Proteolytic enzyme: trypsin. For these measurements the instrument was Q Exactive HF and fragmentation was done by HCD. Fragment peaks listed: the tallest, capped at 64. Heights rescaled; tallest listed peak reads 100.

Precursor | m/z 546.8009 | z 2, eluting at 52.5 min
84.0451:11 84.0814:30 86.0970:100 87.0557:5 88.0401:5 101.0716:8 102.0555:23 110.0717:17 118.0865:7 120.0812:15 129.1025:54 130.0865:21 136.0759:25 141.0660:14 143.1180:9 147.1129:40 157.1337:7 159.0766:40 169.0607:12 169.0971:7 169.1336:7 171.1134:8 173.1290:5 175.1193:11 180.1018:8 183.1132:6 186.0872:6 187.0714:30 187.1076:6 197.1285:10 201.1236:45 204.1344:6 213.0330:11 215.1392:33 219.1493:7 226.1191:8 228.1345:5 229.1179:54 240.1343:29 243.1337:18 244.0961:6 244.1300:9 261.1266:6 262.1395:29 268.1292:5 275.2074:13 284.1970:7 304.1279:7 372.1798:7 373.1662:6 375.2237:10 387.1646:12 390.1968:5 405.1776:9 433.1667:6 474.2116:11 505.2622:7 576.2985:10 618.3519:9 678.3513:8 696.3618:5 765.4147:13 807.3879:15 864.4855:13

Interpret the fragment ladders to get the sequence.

Precursor m/z = 546.8009, charge = 2+, neutral mass = 1091.587 Da.

y series, C-terminal end first, starting from the mass of water plus a proton (19.018):
y1 147.1129: +128.0951 = K
y2 275.2074: +128.0945 = K
y4 505.2622: +230.0548 = a mass that would fit D + D
y5 618.3519: +113.0897 = L/I
y6 765.4147: +147.0628 = F
y7 864.4855: +99.0708 = V
Remainder from the last y ion to MH+: 228.11 = a mass that would fit D + L/I, or E + V, or M + P

Reading, N- to C-terminus: {228.11}VFL{230.0548}KK (unresolved stretches are given as masses). Each L may be isoleucine.

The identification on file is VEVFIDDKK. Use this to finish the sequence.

The gap of 228.11 is VE, calculated 228.111.
The gap of 230.0548 is DD, calculated 230.054.
Calculated mass 1091.586 Da; observed 1091.587 Da.

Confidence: 99%
Peak identities: Imm-E-H2O = 84.05, Imm-K-NH3 = 84.08, Imm-L/I = 86.10, Imm-D = 88.04, Imm-E = 102.06, Imm-F = 120.08, y1-H2O = 129.10, y1-NH3 = 130.09, y1 = 147.11, a2 = 201.12, b2 = 229.12, y4-H2O^2 = 244.13, y2 = 275.21, y4 = 505.26, y5 = 618.35, y6 = 765.41, y7 = 864.49